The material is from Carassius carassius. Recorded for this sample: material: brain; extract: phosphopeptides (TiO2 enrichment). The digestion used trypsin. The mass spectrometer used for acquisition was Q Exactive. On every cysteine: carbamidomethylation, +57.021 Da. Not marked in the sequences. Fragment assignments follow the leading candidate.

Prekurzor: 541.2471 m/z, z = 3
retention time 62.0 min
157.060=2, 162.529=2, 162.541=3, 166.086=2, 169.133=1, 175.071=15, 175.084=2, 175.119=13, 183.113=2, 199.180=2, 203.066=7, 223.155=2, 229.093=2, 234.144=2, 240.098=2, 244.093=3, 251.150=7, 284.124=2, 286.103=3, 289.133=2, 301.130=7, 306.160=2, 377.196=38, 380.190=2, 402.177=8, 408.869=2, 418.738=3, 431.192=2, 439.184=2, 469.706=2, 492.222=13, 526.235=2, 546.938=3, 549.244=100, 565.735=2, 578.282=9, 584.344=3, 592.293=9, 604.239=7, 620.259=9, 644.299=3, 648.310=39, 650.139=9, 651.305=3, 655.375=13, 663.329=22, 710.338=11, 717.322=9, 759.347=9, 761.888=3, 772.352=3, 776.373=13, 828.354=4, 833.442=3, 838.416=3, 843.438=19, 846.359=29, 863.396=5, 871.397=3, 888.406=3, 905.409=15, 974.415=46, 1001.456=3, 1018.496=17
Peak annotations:
m/z 175.119: y1
m/z 306.160: y2
m/z 377.196: y3
m/z 492.222: y4
m/z 549.244: y5
m/z 648.310: y6
m/z 776.373: y7
m/z 905.409: y8
m/z 1018.496: y9
m/z 578.282: y10++
m/z 710.338: y12++
m/z 203.066: b2
m/z 604.239: b5
m/z 717.322: b6
m/z 846.359: b7
m/z 974.415: b8
m/z 289.133: y2-NH3
m/z 759.347: y7-NH3
m/z 1001.456: y9-NH3
m/z 651.305: y11-NH3++
m/z 286.103: b3-H2O
m/z 828.354: b7-H2O
m/z 175.071: a2
m/z 223.155: internal HL-CO
m/z 244.093: internal GDA
m/z 251.150: internal HL
m/z 301.130: internal YH
m/z 380.190: internal HLE
m/z 402.177: internal TYH
Putative IDs: {"DSTYHLEQVGDAMR": 0.99}
Explained intensity: 75%
Bond coverage: 11 of 13
Precursor neutral mass: 1620.719 Da
Specificity: one end was not made by the enzyme
Residues whose order the peaks leave open: D1-S2, T3-Y4